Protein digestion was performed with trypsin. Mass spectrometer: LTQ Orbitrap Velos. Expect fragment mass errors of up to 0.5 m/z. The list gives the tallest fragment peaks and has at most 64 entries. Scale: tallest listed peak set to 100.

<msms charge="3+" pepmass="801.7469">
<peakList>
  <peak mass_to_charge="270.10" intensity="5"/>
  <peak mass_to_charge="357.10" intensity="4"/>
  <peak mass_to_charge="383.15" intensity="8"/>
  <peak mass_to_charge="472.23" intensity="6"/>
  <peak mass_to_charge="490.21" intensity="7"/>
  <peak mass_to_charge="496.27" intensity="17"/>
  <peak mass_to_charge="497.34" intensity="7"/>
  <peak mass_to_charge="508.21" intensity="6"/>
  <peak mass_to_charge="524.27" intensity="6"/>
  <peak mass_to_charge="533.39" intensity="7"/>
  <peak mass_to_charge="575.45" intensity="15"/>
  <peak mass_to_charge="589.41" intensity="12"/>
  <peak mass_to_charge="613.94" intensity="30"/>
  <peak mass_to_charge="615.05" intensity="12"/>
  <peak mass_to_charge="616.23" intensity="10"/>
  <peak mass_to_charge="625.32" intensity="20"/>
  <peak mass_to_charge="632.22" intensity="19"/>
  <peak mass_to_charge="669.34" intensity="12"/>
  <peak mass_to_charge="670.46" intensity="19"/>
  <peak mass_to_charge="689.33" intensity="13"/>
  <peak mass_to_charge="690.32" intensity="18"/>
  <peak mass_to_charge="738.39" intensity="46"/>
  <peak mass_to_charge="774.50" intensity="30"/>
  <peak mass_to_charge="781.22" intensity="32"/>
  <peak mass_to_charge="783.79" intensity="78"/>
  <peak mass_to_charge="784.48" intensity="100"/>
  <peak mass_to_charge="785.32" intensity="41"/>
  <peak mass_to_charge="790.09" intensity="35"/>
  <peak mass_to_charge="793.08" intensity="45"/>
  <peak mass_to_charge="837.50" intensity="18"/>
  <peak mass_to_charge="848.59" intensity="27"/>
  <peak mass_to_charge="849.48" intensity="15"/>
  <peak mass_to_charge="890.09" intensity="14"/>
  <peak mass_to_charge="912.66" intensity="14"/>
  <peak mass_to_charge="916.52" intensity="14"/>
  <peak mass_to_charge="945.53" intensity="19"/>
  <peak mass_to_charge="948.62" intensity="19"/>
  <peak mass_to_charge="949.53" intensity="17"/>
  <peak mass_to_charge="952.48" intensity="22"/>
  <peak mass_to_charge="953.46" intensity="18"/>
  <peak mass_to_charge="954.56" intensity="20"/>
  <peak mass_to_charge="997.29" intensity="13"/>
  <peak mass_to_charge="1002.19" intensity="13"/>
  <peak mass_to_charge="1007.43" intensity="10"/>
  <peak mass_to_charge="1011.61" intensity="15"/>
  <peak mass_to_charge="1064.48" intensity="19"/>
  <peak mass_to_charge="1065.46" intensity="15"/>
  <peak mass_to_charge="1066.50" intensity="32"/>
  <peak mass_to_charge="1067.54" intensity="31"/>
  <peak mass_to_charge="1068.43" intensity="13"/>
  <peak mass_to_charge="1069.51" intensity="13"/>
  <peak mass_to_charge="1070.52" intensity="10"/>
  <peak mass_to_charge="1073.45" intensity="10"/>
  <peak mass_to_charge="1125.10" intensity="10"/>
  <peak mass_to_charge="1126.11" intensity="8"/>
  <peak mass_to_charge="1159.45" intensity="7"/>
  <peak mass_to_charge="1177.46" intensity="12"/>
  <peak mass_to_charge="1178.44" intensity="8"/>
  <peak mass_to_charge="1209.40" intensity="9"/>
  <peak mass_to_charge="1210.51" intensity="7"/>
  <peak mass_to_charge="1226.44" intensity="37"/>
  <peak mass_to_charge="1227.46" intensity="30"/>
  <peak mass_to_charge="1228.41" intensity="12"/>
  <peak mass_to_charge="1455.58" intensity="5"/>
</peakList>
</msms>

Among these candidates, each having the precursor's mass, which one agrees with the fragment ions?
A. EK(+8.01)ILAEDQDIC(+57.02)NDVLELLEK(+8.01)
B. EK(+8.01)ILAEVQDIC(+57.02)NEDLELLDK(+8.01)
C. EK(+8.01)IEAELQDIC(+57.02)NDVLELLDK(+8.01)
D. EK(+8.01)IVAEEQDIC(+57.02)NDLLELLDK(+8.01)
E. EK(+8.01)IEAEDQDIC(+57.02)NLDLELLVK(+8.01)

Answer C: EK(+8.01)IEAELQDIC(+57.02)NDVLELLDK(+8.01). The matched b and y ions number 2 for A, 10 for B, 27 for C, 10 for D and 13 for E.

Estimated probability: 99%
Fragment assignments:
270.10 y2
383.15 y3
490.21 b4-18
496.27 y4
497.34 y4 13C
508.21 b4
589.41 b10^2+
613.94 y10^2+
625.32 y5
669.34 b11^2+
670.46 y11^2+
690.32 b6-18
738.39 y6
783.79 b13^2+
837.50 y7
848.59 y14^2+
890.09 b15^2+
945.53 b16-18^2+
948.62 y16^2+
952.48 y8
954.56 b16^2+
1064.48 b9
1065.46 b9 13C
1066.50 y9
1125.10 b19^2+
1159.45 b10-18
1177.46 b10
1178.44 b10 13C
1226.44 y10
1227.46 y10 13C